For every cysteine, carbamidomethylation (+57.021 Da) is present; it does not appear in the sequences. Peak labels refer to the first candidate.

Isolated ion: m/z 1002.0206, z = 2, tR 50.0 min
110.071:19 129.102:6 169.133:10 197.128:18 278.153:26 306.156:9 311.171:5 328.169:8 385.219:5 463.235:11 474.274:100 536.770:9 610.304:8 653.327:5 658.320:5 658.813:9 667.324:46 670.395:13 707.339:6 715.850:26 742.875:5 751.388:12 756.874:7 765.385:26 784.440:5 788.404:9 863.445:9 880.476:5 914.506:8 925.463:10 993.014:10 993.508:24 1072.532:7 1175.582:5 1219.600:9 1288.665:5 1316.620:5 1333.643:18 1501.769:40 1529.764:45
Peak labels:
278.153  y2
474.274  y4
670.395  y6
784.440  y7
880.476  y15++
788.404  b7
925.463  b8
463.235  b8++
1072.532  b9
536.770  b9++
1219.600  b10
610.304  b10++
1333.643  b11
667.324  b11++
715.850  b12++
1529.764  b13
765.385  b13++
863.445  b15++
129.102  y1-H2O
1316.620  b11-NH3
658.320  b11-H2O++
658.813  b11-NH3++
707.339  b12-NH3++
756.874  b13-NH3++
1501.769  a13
993.014  parent-H2O++
993.508  parent-NH3++
169.133  internal PV-CO
197.128  internal PV
311.171  internal NPV
328.169  internal PVM
110.071  immonium H
Putative IDs:
* QDRFAGLHFFNPVPVMK, 99%
Formula: C94H139N25O22S
Mass error: +1.0 ppm
Share of listed intensity explained: 91%
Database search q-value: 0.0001
Neutral mass: 2002.027 Da
Order not shown by the fragments: Q1-D2, R3-L7, P14-V15, M16-K17

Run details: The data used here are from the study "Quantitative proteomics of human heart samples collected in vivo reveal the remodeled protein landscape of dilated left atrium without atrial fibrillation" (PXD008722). The sample under study is from Homo sapiens. The sample: material: right atrium biopsy; clinical group: mitral valve regurgitation; fraction: 6. The peptides come from proteins digested with trypsin. Measured on Q Exactive (HCD).